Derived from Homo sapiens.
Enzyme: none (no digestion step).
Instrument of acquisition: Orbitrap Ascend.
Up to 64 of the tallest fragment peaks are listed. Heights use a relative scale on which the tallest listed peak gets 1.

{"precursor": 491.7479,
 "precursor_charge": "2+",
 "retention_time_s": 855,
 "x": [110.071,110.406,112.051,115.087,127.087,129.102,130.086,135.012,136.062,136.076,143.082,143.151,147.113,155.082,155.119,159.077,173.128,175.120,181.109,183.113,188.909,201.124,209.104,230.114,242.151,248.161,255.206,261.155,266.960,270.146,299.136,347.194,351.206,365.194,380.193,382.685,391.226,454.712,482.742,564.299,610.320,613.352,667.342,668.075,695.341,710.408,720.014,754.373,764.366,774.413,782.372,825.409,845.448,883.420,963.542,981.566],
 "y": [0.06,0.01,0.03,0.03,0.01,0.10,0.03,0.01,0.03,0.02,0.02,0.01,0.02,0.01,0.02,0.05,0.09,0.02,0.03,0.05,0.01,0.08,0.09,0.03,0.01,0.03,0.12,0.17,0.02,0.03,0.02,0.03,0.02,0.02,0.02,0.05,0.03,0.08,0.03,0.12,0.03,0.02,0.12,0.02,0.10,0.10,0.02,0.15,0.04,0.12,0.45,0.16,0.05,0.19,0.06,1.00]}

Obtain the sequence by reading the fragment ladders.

With m/z 491.7479 and charge 2+, the precursor has a neutral mass of 981.481 Da.

The y-ion series, read from the C-terminus, with a start of 19.018 (water plus a proton):
y1 147.113: +128.095 = K
y2 248.161: +101.048 = T
y? 564.299: +316.138 = a gap (residues unknown)
y? 695.341: +131.042 = M
y? 782.372: +87.031 = S
y? 883.420: +101.048 = T
Spacing between the final y ion and MH+: 99.07 = V

Reading, N- to C-terminus: VTSM{316.138}TK (unresolved stretches are given as masses).

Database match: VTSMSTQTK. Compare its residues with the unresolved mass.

316.138: STQ, 316.138 by calculation
Whole peptide: calculated 981.480 Da, measured 981.481.

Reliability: almost certain
Assignments:
147.113	y1
248.161	y2
564.299	y5
695.341	y6
782.372	y7
883.420	y8
201.124	b2
129.102	y1-H2O
130.086	y1-NH3
764.366	y7-H2O
382.685	y7-H2O++
183.113	b2-H2O
270.146	b3-H2O
173.128	a2
482.742	precursor-H2O++